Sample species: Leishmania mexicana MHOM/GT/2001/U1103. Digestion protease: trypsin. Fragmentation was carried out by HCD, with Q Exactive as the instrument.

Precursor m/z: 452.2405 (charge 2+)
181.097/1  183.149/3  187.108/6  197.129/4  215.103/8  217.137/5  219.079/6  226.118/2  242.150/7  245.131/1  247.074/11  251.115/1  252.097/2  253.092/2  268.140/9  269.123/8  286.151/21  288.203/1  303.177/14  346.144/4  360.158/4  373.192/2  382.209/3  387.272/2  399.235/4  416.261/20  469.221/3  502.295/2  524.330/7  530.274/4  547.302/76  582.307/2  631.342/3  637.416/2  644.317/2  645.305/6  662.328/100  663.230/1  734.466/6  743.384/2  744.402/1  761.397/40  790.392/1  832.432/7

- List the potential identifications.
  AAVDMIQR
Match confidence: near certain

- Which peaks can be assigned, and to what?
  303.18: y2, 416.26: y3, 547.30: y4, 662.33: y5, 761.40: y6, 832.43: y7, 242.15: b3, 286.15: y2-NH3, 399.24: y3-NH3, 530.27: y4-NH3, 644.32: y5-H2O, 645.31: y5-NH3, 743.38: y6-H2O, 187.11: VD-CO internal, 215.10: VD internal, 217.14: MI-CO internal, 219.08: DM-CO internal, 245.13: MI internal, 247.07: DM internal, 346.14: VDM internal, 360.16: DMI internal, 373.19: MIQ internal